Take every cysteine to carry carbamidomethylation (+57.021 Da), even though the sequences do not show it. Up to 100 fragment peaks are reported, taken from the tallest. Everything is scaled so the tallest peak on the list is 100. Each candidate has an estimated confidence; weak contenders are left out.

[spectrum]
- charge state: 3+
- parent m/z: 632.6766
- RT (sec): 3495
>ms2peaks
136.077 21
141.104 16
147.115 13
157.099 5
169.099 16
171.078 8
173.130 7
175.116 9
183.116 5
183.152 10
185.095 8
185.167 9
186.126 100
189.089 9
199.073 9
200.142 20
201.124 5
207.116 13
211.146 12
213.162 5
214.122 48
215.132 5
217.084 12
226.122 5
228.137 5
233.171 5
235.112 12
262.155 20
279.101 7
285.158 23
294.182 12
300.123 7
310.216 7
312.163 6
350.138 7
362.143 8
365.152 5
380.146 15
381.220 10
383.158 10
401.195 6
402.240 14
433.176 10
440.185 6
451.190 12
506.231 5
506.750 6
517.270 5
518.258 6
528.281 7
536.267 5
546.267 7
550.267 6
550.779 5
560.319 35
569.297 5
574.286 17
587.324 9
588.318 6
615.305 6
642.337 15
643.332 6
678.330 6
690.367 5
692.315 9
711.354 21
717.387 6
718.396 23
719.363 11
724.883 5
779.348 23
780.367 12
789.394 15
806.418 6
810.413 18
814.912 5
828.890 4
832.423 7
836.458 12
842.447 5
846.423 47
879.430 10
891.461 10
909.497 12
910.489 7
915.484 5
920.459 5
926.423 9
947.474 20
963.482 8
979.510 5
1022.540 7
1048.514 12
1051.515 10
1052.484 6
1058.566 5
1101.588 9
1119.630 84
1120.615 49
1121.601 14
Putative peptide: NVAYDTLPIVVHGN(deam)GPTK [firm, 99%]
Precursor mass error: +15.3 ppm | Explained intensity: 38% | Bonds covered: 12 of 17 | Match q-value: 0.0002 | Species: Homo sapiens | Precursor neutral mass: 1895.008 Da
Peak identities:
| m/z | ion |
|---|---|
| 147.115 | y1 |
| 402.240 | y4 |
| 517.270 | y5 |
| 574.286 | y6 |
| 711.354 | y7 |
| 810.413 | y8 |
| 909.497 | y9 |
| 1119.630 | y11 |
| 560.319 | y11 2+ |
| 724.883 | y14 2+ |
| 806.418 | y15 2+ |
| 891.461 | y17 2+ |
| 214.122 | b2 |
| 285.158 | b3 |
| 690.367 | b13 2+ |
| 1101.588 | y11-H2O |
| 186.126 | a2 |
| 310.216 | PIV internal |
| 350.138 | AYD internal |
| 451.190 | AYDT internal |
| 136.077 | Y immonium |

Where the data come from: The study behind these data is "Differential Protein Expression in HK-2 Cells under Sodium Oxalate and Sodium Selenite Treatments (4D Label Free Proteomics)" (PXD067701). The sample was sourced from Homo sapiens. Recorded for this sample: strain: HK-2; material: cells; treatment: sodium oxalate. The peptides come from proteins digested with trypsin. Data were collected with HCD fragmentation on Q Exactive.